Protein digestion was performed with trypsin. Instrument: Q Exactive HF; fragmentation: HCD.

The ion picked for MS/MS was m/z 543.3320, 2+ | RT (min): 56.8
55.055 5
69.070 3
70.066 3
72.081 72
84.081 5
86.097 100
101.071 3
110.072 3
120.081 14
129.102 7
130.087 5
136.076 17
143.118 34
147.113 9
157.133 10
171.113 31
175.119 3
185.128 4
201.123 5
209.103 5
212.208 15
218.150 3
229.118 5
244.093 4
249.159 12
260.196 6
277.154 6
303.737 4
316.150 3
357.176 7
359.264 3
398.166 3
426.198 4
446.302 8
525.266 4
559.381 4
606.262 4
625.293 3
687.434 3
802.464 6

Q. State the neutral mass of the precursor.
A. 1084.649 Da, obtained as 2 × (m/z − 1.00728).

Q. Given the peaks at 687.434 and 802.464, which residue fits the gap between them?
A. With a residue mass of 115.027, aspartate (D) matches the gap of 115.030.

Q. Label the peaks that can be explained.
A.
- 147.113: y(1) +K
- 260.196: y(2) +L
- 359.264: y(3) +V
- 446.302: y(4) +S
- 559.381: y(5) +L
- 687.434: y(6) +Q
- 802.464: y(7) +D
- 171.113: b(2) +VA
- 129.102: y(1)-H2O
- 130.087: y(1)-NH3
- 143.118: a(2)
- 157.133: int AI-CO
- 185.128: int AI
- 201.123: int LS
- 229.118: int ID
- 244.093: int DQ
- 357.176: int IDQ
- 72.081: V immonium
- 84.081: K-NH3 immonium
- 86.097: L/I immonium
- 101.071: Q immonium

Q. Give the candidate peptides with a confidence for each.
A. VAIDQLSVLK (prob. 0.99)

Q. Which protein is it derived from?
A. Exopolysaccharide export protein/domain GumC/Wzc1 (GumC) (R53137_KAKDMLNK_00104, A0ABN9YNG7), residues 1626 to 1635.